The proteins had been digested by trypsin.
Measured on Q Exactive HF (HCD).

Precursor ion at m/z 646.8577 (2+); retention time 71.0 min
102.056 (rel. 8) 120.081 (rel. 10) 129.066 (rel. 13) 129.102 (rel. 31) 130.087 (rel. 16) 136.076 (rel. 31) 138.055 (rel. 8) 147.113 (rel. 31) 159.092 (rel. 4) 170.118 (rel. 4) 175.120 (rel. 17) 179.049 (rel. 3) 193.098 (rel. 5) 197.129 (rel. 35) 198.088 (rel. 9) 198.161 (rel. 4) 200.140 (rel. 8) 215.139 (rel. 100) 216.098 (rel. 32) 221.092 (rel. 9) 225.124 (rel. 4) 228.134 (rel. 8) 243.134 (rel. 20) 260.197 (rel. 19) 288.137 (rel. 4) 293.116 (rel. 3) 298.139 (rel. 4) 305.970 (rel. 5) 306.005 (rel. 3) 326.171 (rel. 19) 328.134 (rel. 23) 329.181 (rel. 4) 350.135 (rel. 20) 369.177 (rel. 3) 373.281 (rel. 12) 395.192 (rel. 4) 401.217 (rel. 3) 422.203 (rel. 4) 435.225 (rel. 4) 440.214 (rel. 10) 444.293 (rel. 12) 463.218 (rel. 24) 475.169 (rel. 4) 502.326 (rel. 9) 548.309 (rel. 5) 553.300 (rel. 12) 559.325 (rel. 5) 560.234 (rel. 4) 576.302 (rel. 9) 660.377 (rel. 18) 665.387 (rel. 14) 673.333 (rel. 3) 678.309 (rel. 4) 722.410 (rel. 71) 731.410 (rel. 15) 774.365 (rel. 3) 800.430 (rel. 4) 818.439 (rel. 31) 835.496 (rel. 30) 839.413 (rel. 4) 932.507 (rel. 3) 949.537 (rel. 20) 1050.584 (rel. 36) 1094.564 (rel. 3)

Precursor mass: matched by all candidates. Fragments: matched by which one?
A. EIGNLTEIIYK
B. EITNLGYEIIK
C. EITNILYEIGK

B: EITNLGYEIIK. Tally of matched b and y ions: 4 for A, 10 for B and 6 for C.

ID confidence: high
Interpreted peaks:
ion	m/z
a1	102.056
y1-H2O	129.102
y1-NH3	130.087
imm Y	136.076
y1	147.113
internal GY-CO	193.098
internal TN-H2O	198.088
internal NL-CO	200.140
a2	215.139
internal TN	216.098
internal GY	221.092
b2-H2O	225.124
internal NL	228.134
b2	243.134
y2	260.197
internal YE	293.116
b3-H2O	326.171
internal ITN	329.181
internal GYE	350.135
y3	373.281
b4-H2O	440.214
internal LGYE	463.218
y4	502.326
b5-H2O	553.300
y5	665.387
y6	722.410
b7-NH3	774.365
y7	835.496
y8-NH3	932.507
y8	949.537
y9	1050.584